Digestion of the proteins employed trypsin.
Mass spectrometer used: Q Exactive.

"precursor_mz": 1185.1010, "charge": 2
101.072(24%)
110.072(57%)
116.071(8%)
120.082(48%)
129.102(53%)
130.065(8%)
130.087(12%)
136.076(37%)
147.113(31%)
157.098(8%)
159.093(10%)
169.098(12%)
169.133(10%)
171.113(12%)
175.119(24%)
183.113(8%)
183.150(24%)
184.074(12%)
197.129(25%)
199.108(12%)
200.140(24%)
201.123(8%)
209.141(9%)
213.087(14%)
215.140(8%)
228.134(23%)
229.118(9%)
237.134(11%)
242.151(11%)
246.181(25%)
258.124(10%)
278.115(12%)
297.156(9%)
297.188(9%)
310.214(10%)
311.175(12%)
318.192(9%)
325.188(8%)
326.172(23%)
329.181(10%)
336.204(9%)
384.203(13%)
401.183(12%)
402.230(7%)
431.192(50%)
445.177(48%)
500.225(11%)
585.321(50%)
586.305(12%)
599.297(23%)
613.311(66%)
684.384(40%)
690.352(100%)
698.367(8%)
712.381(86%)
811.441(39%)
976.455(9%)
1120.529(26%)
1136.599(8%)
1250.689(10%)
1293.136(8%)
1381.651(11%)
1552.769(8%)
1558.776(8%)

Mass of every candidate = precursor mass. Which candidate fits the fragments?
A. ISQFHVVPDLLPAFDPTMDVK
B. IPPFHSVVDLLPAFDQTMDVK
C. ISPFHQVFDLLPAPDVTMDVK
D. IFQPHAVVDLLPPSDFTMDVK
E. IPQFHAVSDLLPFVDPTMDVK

ISQFHVVPDLLPAFDPTMDVK, candidate A. In terms of matched b and y ions, the counts are 11 for A, 2 for B, 3 for C, 2 for D and 3 for E.

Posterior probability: 90%
Assigned peaks:
- immonium Q, 101.07
- immonium H, 110.07
- immonium F, 120.08
- y1-H2O, 129.10
- y1-NH3, 130.09
- y1, 147.11
- int(PA), 169.10
- int(VP-CO), 169.13
- int(PT-CO), 171.11
- b2-H2O, 183.11
- int(VP), 197.13
- int(PT), 199.11
- b2, 201.12
- int(HV-CO), 209.14
- int(PD), 213.09
- int(DL), 229.12
- int(HV), 237.13
- y2, 246.18
- b3-H2O, 311.18
- int(PDL), 326.17
- b3, 329.18
- int(HVV), 336.20
- int(FHV), 384.20
- int(PAFD), 431.19
- int(DPTM), 445.18
- int(SQFH), 500.23
- b5, 613.31
- a6, 684.38
- y6, 690.35
- b6, 712.38
- b7, 811.44
- y10, 1120.53
- b10, 1136.60
- y14, 1558.78